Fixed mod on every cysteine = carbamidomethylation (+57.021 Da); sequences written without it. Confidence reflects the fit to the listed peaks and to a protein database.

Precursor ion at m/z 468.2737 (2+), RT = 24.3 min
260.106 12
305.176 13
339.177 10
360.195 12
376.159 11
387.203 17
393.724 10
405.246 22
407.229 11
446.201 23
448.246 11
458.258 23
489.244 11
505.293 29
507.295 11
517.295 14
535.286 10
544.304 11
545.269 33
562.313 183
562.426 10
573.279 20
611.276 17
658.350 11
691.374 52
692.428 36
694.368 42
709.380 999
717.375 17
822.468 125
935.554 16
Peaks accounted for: 305.176 is y3+; 505.293 is y5+; 544.304 is y6-H2O+; 562.313 is y6+; 691.374 is y7-H2O+; 709.380 is y7+; 822.468 is y8+
Possible identities:
* LIFGTVASK [high]
PTMs: none; Calculated mass: 934.5488 Da; Mass error: -17.0 ppm; Explained intensity: 77%; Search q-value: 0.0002; Protein: 26S proteasome regulatory subunit 6B homolog (PDIGIT_LOCUS11577, A0A9W4XNI8); Location: 344-352; Species: Periconia digitata; Observed mass: 934.533 Da; Residues the ladder does not order: T5-V6, A7-K9

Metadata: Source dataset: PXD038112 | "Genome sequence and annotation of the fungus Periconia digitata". The sample material stems from Periconia digitata. Sample details: strain: Y3 (CNCM I-4278); material: mycelium. Proteolytic enzyme: trypsin. The data come from timsTOF Pro.